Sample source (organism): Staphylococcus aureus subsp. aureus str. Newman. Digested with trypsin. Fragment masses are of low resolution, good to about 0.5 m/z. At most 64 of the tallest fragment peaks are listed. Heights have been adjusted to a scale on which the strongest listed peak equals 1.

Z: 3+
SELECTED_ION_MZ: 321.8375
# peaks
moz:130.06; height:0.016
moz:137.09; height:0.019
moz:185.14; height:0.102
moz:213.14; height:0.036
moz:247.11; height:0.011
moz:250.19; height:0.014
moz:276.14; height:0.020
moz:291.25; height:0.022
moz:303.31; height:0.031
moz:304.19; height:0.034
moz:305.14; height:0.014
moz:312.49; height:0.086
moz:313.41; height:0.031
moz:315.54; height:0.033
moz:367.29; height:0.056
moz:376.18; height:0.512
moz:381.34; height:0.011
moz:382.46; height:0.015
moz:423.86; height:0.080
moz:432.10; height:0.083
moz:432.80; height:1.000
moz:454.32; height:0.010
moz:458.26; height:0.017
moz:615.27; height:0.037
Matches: {"VLK[Label:13C(6)15N(2)]SEQDH": "70%"}
Measured neutral mass: 962.491 Da
What each peak is:
- a2, 185.14
- b2, 213.14
- y6-H2O++, 367.29
- y6++, 376.18
- y7-H2O++, 423.86
- y7++, 432.80
- y5, 615.27